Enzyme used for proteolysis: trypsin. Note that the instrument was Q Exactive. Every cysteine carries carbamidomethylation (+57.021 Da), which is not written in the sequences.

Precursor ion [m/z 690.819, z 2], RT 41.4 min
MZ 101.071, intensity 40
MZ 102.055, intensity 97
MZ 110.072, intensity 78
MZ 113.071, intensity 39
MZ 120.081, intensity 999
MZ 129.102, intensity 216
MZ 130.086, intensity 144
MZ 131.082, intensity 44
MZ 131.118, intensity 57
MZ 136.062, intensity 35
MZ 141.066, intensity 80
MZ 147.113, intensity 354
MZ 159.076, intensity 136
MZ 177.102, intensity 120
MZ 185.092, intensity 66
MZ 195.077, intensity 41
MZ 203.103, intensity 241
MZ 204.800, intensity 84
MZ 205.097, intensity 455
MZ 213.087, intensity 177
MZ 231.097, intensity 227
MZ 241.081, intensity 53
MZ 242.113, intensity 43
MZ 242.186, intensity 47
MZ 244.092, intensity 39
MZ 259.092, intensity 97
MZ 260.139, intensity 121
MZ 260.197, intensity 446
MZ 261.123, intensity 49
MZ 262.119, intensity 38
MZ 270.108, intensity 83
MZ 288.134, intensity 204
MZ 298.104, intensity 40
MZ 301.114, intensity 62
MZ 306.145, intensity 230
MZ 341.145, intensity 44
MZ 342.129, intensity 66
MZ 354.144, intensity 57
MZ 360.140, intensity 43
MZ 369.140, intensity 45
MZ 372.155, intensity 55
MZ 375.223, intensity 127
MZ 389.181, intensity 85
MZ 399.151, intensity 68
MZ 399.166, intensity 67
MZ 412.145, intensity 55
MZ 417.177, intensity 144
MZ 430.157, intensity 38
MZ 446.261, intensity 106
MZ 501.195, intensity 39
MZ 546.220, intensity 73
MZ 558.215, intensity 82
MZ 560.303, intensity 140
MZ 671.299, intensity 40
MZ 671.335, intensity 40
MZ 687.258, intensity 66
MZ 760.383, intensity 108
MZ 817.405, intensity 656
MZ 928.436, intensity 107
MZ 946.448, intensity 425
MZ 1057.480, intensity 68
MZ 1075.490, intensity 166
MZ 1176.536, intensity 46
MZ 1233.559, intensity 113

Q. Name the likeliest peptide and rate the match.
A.
#1 FGTEEGAENADIK	very strong

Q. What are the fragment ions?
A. 102.055: imm. E, 120.081: imm. F, 129.102: y1-H2O, 130.086: y1-NH3, 131.082: int(GT-CO), 141.066: int(GT-H2O), 147.113: y1, 159.076: int(GT), 177.102: a2, 203.103: int(TE-CO), 205.097: b2, 213.087: int(TE-H2O), 231.097: int(TE), 241.081: int(EE-H2O), 242.186: y2-H2O, 244.092: int(EN), 259.092: int(EE), 260.197: y2, 288.134: b3-H2O, 301.114: int(NAD), 306.145: b3, 342.129: int(TEE-H2O), 360.140: int(TEE), 375.223: y3, 417.177: b4-H2O, 430.157: int(ENAD), 446.261: y4, 546.220: b5-H2O, 560.303: y5, 671.335: y6-H2O, 760.383: y7, 817.405: y8, 928.436: y9-H2O, 946.448: y9, 1057.480: y10-H2O, 1075.490: y10, 1176.536: y11, 1233.559: y12

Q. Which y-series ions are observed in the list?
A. y1, y2, y3, y4, y5, y7, y8, y9, y10, y11 and y12.

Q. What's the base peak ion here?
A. Peak m/z 120.081 -> imm. F: the immonium ion of phenylalanine.

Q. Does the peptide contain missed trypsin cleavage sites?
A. It has none.